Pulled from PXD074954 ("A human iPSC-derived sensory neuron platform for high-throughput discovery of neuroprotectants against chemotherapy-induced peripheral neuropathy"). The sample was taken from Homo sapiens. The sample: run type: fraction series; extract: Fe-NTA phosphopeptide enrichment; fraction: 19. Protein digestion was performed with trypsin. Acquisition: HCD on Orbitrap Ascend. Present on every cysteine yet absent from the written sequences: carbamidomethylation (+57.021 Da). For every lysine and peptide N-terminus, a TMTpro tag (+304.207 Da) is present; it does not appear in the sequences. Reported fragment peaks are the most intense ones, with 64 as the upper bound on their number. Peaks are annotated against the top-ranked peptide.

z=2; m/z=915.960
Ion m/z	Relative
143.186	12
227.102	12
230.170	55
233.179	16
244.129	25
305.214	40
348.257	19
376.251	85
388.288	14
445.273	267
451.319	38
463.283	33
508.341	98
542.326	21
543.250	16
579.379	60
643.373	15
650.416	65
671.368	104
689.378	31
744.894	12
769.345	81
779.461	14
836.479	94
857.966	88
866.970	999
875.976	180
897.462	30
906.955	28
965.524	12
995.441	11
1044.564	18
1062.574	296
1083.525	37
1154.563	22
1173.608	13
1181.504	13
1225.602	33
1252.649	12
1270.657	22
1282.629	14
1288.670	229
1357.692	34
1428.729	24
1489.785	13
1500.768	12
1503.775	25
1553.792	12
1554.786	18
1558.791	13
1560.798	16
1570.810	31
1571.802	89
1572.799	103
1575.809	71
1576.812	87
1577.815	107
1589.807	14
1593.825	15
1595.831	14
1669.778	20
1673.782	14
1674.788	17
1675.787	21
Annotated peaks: precursor-H3PO4++ (866.970), y8 (1062.574), b2-H3PO4 (445.273), y10 (1288.670), b4-H3PO4 (671.368), y2 (508.341), y6 (836.479), b1 (376.251), b4 (769.345), y4 (650.416), y3 (579.379), intact tag (305.214), y1 (451.319), b8-H3PO4 (1083.525), y11-H3PO4 (1357.692), b10-H3PO4 (1225.602), b6-H3PO4 (897.462), precursor-H2O++ (906.955), b9-H3PO4 (1154.563), y10-H2O (1270.657), b3-H3PO4 (542.326), a1 (348.257), y8-H2O (1044.564), b2 (543.250), b11-H3PO4 (1282.629), y5 (779.461), y9-H2O (1173.608), b8 (1181.504), y7 (965.524), int PE (227.102), b6 (995.441)
First choice: AS(ph)PEPEGEAAGK
Posterior probability: 99%
Competing matches: none
Chemical formula: C63[13C]14H126N15[15N]4O29P | Theoretical neutral mass: 1829.9058 Da | Intensity explained: 70% | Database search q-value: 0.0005 | From protein: Interferon regulatory factor 2-binding protein 1 (IRF2BP1, Q8IU81) | Residues: 383-394 | Taxon: Homo sapiens | Observed mass: 1829.905 Da | Order taken from the database: P3-E4